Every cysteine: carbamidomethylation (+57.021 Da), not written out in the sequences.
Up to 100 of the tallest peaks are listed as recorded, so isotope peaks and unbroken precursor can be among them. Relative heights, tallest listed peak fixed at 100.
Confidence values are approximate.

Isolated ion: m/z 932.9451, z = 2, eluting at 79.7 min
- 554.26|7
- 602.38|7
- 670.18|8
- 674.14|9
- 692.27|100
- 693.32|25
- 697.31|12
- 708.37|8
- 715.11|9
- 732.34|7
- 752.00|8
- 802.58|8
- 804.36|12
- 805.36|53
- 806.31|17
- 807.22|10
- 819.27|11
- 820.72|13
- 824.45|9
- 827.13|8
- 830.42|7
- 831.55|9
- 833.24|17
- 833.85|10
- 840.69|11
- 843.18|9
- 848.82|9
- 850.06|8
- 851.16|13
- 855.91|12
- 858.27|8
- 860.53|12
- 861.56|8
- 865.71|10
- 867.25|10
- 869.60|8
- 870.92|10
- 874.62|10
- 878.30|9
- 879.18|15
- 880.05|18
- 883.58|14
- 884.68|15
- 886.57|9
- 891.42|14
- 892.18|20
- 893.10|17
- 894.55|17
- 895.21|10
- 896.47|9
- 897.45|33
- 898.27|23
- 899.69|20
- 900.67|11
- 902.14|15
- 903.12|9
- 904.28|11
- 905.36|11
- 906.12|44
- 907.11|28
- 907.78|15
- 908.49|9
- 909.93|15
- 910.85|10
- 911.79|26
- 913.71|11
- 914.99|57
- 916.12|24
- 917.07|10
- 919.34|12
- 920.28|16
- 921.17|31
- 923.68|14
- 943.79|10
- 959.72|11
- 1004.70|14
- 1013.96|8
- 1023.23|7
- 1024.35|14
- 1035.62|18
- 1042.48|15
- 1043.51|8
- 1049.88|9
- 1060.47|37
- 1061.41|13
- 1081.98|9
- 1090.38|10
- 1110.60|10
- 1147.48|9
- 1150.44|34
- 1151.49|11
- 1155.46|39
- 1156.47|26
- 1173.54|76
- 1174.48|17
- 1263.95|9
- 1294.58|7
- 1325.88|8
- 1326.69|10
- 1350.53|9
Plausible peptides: {"VNSLTSIDTEIPYSYY": "fairly confident"}
Calculated monoisotopic mass: 1863.8778 Da
Cleavages seen: 6 of 15
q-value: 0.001
Neutral mass: 1863.876 Da
Assigned peaks: 692.27 y5; 1173.54 b11; 805.36 y6; 1155.46 b11-H2O; 1060.47 b10; 1150.44 y9; 1156.47 b11-H2O isotope; 693.32 y5 isotope; 1174.48 b11 isotope; 806.31 y6 isotope; 1042.48 b10-H2O; 1061.41 b10 isotope; 697.31 b7-H2O; 1151.49 y9 isotope; 1350.53 y11; 1043.51 b10-H2O isotope; 830.42 b8; 602.38 b6

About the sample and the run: The proteins were cleaved with trypsin. Fragmentation was done with CID. Expect fragment mass errors of up to 0.5 m/z.